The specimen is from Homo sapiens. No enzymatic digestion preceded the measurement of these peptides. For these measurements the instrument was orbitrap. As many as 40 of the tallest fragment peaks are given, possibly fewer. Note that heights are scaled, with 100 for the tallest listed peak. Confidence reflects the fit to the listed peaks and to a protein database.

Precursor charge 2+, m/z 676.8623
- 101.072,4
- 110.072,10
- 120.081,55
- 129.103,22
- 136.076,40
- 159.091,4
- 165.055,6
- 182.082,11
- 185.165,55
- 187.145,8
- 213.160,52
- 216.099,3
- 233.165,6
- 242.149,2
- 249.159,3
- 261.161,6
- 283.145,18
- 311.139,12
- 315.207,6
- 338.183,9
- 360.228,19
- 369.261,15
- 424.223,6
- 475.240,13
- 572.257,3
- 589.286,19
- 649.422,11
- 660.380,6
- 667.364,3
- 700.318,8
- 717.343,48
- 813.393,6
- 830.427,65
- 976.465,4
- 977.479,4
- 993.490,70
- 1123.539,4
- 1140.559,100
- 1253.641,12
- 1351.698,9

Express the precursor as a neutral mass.
Subtract 1.00728 from the m/z and multiply the result by 2: 1351.710 Da.

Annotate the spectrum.
y1 at 182.082 | y2 at 338.183 | y3 at 475.240 | y4 at 589.286 | y5 at 717.343 | y6 at 830.427 | y7 at 993.490 | y8 at 1140.559 | y9 at 1253.641 | b2 at 213.160 | b3 at 360.228 | y4-17 at 572.257 | y5-17 at 700.318 | y6-17 at 813.393 | y7-17 at 976.465 | y8-17 at 1123.539 | a2 at 185.165 | int LF-28 at 233.165 | int LQ at 242.149 | int LF at 261.161 | int FY-28 at 283.145 | int FY at 311.139 | int LFY at 424.223 | immonium Q at 101.072 | immonium H at 110.072 | immonium F at 120.081 | immonium Y at 136.076

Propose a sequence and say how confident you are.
{"VLFYLQNHRY": 0.99}

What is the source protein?
Contactin-associated protein 1 (CNTNAP1, P78357), residues 1302 to 1311.

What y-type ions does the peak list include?
y1, y2, y3, y4, y5, y6, y7, y8 and y9.